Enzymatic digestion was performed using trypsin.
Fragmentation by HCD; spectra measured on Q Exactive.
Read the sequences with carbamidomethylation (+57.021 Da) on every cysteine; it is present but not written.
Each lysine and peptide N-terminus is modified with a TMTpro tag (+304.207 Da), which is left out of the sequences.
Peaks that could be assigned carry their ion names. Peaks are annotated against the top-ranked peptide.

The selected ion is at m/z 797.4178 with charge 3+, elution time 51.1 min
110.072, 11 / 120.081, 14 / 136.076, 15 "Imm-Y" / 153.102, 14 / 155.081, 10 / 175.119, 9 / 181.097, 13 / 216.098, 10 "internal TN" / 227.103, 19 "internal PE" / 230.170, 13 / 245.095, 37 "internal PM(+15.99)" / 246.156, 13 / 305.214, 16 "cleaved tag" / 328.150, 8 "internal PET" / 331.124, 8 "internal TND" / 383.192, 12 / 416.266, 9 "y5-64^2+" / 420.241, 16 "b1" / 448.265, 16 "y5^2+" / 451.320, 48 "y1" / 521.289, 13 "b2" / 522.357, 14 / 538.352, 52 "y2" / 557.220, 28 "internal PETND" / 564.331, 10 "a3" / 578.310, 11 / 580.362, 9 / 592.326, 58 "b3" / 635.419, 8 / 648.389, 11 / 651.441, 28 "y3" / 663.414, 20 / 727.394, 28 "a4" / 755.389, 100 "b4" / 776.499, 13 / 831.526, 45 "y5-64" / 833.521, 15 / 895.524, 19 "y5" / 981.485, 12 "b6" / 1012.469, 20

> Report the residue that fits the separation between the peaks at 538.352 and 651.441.
For a gap of 113.089, the match is leucine or isoleucine (L/I), with residue mass 113.084.

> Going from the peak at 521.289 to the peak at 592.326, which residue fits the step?
The step is 71.037; alanine (A) has residue mass 71.037 and matches it.

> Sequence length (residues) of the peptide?
A total of 16 residues.

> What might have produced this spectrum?
DTAYPETNDAIPM(+15.99)ISK
Reliability: 99%

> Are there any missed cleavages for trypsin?
None.